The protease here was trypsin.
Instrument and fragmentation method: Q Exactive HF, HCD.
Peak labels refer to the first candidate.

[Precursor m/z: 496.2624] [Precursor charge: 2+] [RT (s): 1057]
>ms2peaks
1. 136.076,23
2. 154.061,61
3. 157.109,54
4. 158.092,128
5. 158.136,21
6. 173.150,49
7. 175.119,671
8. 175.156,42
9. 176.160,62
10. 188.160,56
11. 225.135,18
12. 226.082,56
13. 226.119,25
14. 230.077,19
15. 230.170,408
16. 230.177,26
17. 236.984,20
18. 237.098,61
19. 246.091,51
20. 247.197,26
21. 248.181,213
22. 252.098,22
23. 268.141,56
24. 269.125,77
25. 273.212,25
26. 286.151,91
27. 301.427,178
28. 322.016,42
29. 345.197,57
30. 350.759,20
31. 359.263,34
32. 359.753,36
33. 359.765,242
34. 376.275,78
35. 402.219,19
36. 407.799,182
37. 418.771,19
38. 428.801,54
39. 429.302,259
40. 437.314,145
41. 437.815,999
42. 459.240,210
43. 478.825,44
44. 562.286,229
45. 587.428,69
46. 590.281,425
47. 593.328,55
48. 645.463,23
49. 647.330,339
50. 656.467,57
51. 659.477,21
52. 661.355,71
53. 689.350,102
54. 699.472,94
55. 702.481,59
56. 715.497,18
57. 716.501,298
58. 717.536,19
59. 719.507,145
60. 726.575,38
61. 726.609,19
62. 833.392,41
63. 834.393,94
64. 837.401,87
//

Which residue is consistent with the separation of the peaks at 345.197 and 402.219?
Gap of 57.022 observed, consistent with residue mass 57.021 for glycine (G).

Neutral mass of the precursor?
The calculation (m/z − 1.00728) × 2 returns 990.510 Da.

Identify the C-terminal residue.
It is arginine (R).

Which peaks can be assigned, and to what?
157.109 -> y1-H2O; 158.092 -> y1-NH3; 175.119 -> y1; 230.170 -> intact tag; 246.091 -> int. GGM; 286.151 -> y2-NH3; 345.197 -> b1; 402.219 -> b2; 459.240 -> b3; 562.286 -> a4; 590.281 -> b4; 647.330 -> y6; 661.355 -> a5; 689.350 -> b5

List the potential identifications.
#1 (tmt)-DGGMVQR	98%

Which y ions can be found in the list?
y1 and y6.

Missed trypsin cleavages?
Count: 0.

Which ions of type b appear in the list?
b1, b2, b3, b4 and b5.